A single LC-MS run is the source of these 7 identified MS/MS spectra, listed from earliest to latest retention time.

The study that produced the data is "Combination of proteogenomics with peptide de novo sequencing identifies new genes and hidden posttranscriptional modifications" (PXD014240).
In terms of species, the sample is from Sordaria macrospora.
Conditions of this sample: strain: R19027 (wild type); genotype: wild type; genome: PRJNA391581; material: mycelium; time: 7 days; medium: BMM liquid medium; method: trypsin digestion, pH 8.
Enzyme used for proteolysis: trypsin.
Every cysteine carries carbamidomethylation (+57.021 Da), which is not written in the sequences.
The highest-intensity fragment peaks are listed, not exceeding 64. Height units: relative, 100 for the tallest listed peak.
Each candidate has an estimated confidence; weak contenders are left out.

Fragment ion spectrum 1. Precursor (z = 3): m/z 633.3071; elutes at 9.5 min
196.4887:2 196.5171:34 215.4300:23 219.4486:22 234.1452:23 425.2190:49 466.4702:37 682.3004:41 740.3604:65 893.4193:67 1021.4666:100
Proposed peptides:
- (ac)-SAQRPTGHGAAGDDTLSSK (0.90)
Peak annotations:
234.1452  y_2
893.4193  y_9
1021.4666  y_11
740.3604  b_7
682.3004  b_14++

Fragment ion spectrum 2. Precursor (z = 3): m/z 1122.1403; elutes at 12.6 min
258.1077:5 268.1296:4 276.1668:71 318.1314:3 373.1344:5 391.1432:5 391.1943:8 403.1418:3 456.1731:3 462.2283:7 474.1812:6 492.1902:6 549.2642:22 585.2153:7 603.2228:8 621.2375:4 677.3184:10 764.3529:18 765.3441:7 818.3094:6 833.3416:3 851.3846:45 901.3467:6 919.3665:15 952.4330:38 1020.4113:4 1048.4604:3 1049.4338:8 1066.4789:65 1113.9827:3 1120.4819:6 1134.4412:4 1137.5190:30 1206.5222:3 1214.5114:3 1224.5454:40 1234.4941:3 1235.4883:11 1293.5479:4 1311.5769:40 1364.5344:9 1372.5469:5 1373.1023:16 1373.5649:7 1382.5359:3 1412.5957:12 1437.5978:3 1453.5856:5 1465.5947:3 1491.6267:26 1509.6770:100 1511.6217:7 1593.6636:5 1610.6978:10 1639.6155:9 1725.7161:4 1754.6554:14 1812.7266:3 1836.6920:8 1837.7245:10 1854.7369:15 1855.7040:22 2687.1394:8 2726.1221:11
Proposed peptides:
- SSTDTEGGTTSDKDAGEDTPTSSANTSSQSADTR (0.99)
Peak annotations:
276.1668  y_2
391.1943  y_3
462.2283  y_4
549.2642  y_5
677.3184  y_6
764.3529  y_7
851.3846  y_8
952.4330  y_9
1066.4789  y_10
1137.5190  y_11
1224.5454  y_12
1311.5769  y_13
1509.6770  y_15
1610.6978  y_16
1049.4338  y_21++
1214.5114  y_24++
2687.1394  y_27
391.1432  b_4
492.1902  b_5
621.2375  b_6
1382.5359  b_14
1453.5856  b_15
1754.6554  b_18
1855.7040  b_19
1048.4604  y_10-H2O
1120.4819  y_11-NH3
1206.5222  y_12-H2O
1293.5479  y_13-H2O
2726.1221  y_28-H2O
258.1077  b_3-H2O
373.1344  b_4-H2O
474.1812  b_5-H2O
603.2228  b_6-H2O
818.3094  b_9-H2O
919.3665  b_10-H2O
1364.5344  b_14-H2O
1837.7245  b_19-H2O
318.1314  internal-TDT
403.1418  internal-DTEG

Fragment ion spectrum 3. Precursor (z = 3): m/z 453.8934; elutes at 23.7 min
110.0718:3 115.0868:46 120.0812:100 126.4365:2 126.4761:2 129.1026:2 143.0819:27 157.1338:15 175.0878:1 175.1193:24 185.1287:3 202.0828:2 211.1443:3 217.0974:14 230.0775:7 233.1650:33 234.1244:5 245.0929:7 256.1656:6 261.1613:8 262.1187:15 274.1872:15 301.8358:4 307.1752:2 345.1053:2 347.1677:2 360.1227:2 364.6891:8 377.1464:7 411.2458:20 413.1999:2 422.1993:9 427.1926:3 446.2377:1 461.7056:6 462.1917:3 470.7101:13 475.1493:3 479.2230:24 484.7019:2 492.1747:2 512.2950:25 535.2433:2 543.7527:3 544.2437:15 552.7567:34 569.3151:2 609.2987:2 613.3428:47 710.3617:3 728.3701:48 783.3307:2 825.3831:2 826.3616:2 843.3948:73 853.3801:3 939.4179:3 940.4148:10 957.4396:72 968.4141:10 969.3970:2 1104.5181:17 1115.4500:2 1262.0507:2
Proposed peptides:
- AAIFNDDTTHVR (0.99)
Peak annotations:
175.1193  y_1
274.1872  y_2
411.2458  y_3
512.2950  y_4
613.3428  y_5
307.1752  y_5++
728.3701  y_6
364.6891  y_6++
843.3948  y_7
422.1993  y_7++
957.4396  y_8
479.2230  y_8++
1104.5181  y_9
552.7567  y_9++
609.2987  y_10++
143.0819  b_2
256.1656  b_3
543.7527  b_10++
710.3617  y_6-H2O
825.3831  y_7-H2O
826.3616  y_7-NH3
413.1999  y_7-H2O++
940.4148  y_8-NH3
470.7101  y_8-NH3++
544.2437  y_9-NH3++
115.0868  a_2
157.1338  internal-AI-CO
185.1287  internal-AI
202.0828  internal-ND-CO
230.0775  internal-ND
233.1650  internal-IF-CO
234.1244  internal-FN-CO
261.1613  internal-IF
262.1187  internal-FN
345.1053  internal-NDD
377.1464  internal-FND
446.2377  internal-AIFN
492.1747  internal-FNDD
110.0718  imm. H
120.0812  imm. F

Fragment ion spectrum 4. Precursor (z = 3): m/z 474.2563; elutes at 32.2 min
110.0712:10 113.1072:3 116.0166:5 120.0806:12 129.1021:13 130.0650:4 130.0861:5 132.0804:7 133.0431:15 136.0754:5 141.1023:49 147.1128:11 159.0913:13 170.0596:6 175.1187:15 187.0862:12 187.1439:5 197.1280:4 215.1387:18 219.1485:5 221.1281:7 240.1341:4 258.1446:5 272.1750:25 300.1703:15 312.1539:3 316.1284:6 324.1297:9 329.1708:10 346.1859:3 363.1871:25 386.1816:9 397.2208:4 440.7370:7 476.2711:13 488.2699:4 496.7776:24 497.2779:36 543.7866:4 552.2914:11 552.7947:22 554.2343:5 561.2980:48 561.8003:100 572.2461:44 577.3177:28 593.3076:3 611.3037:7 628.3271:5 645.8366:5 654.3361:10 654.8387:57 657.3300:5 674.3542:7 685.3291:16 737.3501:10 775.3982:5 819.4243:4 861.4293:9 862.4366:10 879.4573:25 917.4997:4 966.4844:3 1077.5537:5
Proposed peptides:
- LWELSTGTTTRR (0.90)
Peak annotations:
175.1187  y_1
879.4573  y_8
496.7776  y_9++
561.2980  y_10++
654.3361  y_11++
300.1703  b_2
674.3542  y_6-NH3
775.3982  y_7-NH3
862.4366  y_8-NH3
552.2914  y_10-H2O++
272.1750  a_2
159.0913  imm. W

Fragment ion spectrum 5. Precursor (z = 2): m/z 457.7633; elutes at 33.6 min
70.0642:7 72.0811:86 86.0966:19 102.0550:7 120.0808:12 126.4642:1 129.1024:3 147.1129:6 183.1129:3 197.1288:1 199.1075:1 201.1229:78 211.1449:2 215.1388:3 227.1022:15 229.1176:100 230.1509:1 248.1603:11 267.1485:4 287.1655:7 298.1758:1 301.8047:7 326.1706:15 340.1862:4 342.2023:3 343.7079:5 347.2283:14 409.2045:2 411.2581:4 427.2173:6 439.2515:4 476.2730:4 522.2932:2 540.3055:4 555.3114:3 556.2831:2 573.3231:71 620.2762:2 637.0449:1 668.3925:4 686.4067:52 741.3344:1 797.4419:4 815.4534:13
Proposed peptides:
- VELPEVTK (0.99)
Peak annotations:
147.1129  y_1
248.1603  y_2
347.2283  y_3
476.2730  y_4
573.3231  y_5
287.1655  y_5++
686.4067  y_6
343.7079  y_6++
815.4534  y_7
229.1176  b_2
342.2023  b_3
439.2515  b_4
129.1024  y_1-H2O
230.1509  y_2-H2O
555.3114  y_5-H2O
668.3925  y_6-H2O
797.4419  y_7-H2O
201.1229  a_2
411.2581  a_4
199.1075  internal-PE-CO
211.1449  internal-LP
227.1022  internal-PE
326.1706  internal-PEV
340.1862  internal-ELP
427.2173  internal-PEVT
70.0642  imm. P
72.0811  imm. V
86.0966  imm. L/I
102.0550  imm. E

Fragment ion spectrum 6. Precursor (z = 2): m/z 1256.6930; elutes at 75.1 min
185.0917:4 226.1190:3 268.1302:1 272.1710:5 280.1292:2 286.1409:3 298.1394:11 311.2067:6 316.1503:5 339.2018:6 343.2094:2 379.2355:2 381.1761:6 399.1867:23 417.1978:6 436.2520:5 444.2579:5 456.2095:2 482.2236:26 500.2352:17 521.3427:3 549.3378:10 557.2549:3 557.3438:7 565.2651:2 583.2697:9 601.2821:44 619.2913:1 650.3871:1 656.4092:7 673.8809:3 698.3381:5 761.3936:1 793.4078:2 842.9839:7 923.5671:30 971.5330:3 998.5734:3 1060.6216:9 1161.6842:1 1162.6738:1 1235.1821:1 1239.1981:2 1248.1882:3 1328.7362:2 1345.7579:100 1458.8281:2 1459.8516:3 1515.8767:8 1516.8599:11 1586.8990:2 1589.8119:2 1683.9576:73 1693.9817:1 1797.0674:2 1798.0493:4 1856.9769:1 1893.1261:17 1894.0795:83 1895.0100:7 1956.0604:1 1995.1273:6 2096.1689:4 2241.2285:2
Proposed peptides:
- (ac)-ATTTTTPLPAGIPSTHPAVVITAPR (0.99)
Peak annotations:
272.1710  y_2
343.2094  y_3
444.2579  y_4
557.3438  y_5
656.4092  y_6
923.5671  y_9
1060.6216  y_10
1161.6842  y_11
1345.7579  y_13
1458.8281  y_14
1515.8767  y_15
1586.8990  y_16
1683.9576  y_17
1797.0674  y_18
1894.0795  y_19
1995.1273  y_20
2096.1689  y_21
316.1503  b_3
417.1978  b_4
619.2913  b_6
1589.8119  b_16
1856.9769  b_19
1956.0604  b_20
2241.2285  b_23
1328.7362  y_13-NH3
298.1394  b_3-H2O
399.1867  b_4-H2O
500.2352  b_5-H2O
601.2821  b_6-H2O
698.3381  b_7-H2O
1248.1882  precursor-NH3++
185.0917  internal-PS
226.1190  internal-PAG
268.1302  internal-PST-H2O
286.1409  internal-PST
339.2018  internal-LPAG
379.2355  internal-PLPA
436.2520  internal-PLPAG
549.3378  internal-PLPAGI

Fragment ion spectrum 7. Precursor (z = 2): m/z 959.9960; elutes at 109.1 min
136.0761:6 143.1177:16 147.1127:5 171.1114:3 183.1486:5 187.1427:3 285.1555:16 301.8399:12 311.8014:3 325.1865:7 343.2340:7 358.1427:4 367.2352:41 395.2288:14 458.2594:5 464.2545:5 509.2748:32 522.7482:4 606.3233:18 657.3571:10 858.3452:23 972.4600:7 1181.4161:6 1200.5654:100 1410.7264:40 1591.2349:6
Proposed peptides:
- (pyro)-QIGINPLPMEWGAADPVK (0.90)
Peak annotations:
147.1127  y_1
343.2340  y_3
458.2594  y_4
657.3571  y_7
1200.5654  y_11
1410.7264  y_13
395.2288  b_4
509.2748  b_5
606.3233  b_6
367.2352  a_4
143.1177  internal-IG-CO
171.1114  internal-IG
285.1555  internal-GIN
325.1865  internal-INP
358.1427  internal-PME